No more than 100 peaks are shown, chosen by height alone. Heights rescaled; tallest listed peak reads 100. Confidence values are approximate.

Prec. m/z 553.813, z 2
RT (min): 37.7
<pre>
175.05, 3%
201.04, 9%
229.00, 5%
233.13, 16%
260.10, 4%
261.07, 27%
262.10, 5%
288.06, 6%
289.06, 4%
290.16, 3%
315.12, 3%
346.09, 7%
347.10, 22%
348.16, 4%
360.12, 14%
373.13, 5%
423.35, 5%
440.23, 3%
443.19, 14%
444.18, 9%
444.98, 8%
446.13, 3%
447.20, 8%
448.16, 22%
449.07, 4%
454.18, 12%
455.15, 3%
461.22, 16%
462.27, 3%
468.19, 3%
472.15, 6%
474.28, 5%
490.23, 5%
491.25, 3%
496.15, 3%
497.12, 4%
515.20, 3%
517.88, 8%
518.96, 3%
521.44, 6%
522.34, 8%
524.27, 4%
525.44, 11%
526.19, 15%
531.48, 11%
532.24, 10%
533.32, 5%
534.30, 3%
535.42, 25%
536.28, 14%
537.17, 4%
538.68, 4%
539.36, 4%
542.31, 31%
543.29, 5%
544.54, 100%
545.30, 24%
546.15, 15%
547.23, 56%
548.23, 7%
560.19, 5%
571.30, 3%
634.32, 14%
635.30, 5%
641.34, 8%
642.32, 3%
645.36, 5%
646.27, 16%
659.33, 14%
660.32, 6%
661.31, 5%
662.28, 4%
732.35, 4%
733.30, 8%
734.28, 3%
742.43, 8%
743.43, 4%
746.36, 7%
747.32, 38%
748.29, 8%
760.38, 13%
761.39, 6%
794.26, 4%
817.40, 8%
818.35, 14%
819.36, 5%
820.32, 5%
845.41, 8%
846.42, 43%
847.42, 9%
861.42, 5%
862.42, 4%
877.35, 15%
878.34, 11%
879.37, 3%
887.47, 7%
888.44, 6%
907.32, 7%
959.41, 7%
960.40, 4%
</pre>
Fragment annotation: y1 +R (175.05) | y3 +GN(deam) (347.10) | y4 +T (448.16) | y5 +V (547.23) | y6 +V (646.27) | y7 +T (747.32) | y8 +V (846.42) | y9 +L (959.41) | b2 +FL (261.07) | b3 +V (360.12) | b4 +T (461.22) | b5 +V (560.19) | b6 +V (659.33) | b7 +T (760.38) | b8 +G (817.40) | b4-18 (443.19) | b5-18 (542.31) | b6-18 (641.34) | b7-18 (742.43) | a2 (233.13) | precursor-18^2 (544.54) | y4 13C (449.07) | b4 13C (462.27) | b5-18 13C (543.29) | y5 13C (548.23) | b6-18 13C (642.32) | b6 13C (660.32) | b7-18 13C (743.43) | y7 13C (748.29) | b7 13C (761.39) | y8 13C (847.42) | y9 13C (960.40)
Rank 1: FLVTVVTGN(deam)R
Certainty: 95%
Mods: deamidation on N9
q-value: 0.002
Order not shown by the fragments: none

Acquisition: Sample conditions: run type: standard; material: synthetic tryptic peptide pool. The peptide ions were fragmented by CID; the mass spectrometer was Orbitrap Fusion ETD. Expect fragment mass errors of up to 0.5 m/z. Origin: chemical peptide synthesis.